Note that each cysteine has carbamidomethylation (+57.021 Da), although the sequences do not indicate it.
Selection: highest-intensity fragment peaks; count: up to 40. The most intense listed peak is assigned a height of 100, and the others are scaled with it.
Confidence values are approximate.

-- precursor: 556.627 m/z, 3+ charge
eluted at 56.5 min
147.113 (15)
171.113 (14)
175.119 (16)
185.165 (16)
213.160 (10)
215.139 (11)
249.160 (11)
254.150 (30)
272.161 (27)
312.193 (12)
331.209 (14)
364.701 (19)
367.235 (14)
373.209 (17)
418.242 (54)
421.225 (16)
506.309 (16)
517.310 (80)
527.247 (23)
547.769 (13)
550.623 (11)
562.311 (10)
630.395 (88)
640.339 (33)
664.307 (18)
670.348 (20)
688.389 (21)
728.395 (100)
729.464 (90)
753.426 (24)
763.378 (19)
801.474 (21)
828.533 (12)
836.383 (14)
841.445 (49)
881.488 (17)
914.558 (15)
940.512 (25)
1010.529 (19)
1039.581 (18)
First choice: QSLSEIEQLNEHLK
Certainty: very strong
Alternative assignments: nothing close
Monoisotopic mass: 1666.8526 Da; Bonds covered: 7 of 13; Precursor neutral mass: 1666.859 Da; Stretches of unproven order: Q1-L3, S4-E5, N10-L13
Identified fragments: 640.34 y5; 753.43 y6; 527.25 b5-18; 670.35 y11^2; 1010.53 y8; 881.49 y7; 147.11 y1; 550.62 p-18^3; 562.31 y9^2

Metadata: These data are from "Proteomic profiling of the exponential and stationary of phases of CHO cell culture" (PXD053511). Material from Cricetulus griseus was analysed. Recorded for this sample: strain: CHO-K1GS (non-antibody producing); material: cell pellet; medium: CD FortiCHO with 4 mM L-glutamine; treatment: cycloheximide before harvest; dose: 100 µg/ml for 5 min; time: 96 h (exponential phase). Proteolysis was carried out with trypsin. MS/MS on Orbitrap Eclipse, fragmentation by HCD.